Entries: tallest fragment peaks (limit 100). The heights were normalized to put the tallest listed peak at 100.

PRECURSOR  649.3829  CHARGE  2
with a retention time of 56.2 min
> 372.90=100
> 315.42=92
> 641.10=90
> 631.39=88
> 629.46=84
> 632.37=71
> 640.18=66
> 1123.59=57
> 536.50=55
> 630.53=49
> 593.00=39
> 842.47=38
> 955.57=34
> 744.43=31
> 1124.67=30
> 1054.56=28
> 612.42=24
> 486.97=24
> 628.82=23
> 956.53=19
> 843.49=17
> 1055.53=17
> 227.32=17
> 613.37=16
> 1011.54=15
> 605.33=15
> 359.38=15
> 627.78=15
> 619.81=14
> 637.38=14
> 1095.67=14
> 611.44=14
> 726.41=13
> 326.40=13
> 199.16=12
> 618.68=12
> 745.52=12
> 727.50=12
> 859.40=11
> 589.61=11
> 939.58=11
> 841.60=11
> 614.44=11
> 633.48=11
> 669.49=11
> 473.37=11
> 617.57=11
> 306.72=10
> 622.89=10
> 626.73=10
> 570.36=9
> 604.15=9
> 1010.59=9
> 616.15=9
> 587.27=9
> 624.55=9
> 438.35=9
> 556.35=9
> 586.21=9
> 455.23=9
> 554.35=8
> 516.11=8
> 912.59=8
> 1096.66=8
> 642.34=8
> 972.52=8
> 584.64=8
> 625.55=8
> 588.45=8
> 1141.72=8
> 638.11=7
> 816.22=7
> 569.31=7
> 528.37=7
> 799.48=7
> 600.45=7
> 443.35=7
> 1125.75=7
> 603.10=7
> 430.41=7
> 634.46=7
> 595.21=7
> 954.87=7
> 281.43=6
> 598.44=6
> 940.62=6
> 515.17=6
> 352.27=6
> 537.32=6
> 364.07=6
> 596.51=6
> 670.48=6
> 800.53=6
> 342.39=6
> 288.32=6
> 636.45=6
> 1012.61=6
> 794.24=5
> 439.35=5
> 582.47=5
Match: ILVIDDNRAIR (confident, 99%)
Modifications: none
Chemical formula: C56H100N18O17
Monoisotopic mass: 1296.7514 Da
Precursor error: -0.1 ppm
Matched intensity: 46%
Organism: Borreliella burgdorferi
Order not shown by the fragments: N7-R8
Explained peaks: 372.90 y6++, 315.42 y5++, 629.46 y5, 640.18 precursor-H2O++, 1123.59 b10, 536.50 y9++, 593.00 y10++, 744.43 y6, 1124.67 b10 isotope, 1054.56 y9-NH3, 612.42 y5-NH3, 486.97 y8++, 1055.53 y9-NH3 isotope, 227.32 b2, 359.38 y3, 726.41 y6-H2O, 326.40 b3, 199.16 a2, 745.52 y6 isotope, 859.40 y7, 939.58 b8, 669.49 b6, 1010.59 b9, 554.35 b5, 972.52 y8, 430.41 y7++, 940.62 b8 isotope, 670.48 b6 isotope, 342.39 y3-NH3, 288.32 y2

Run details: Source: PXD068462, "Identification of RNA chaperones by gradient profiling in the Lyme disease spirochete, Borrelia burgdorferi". The material is from Borreliella burgdorferi. Conditions of this sample: run type: fraction series; strain: B31-5A4; material: cell lysate; medium: BSK-II medium; extract: glycerol gradient 10-40% fraction; fraction: fraction 2. Digestion: trypsin. How were the spectra acquired? On LTQ Orbitrap Velos, using CID. Low-resolution MS/MS; allow 0.5 m/z on fragment masses.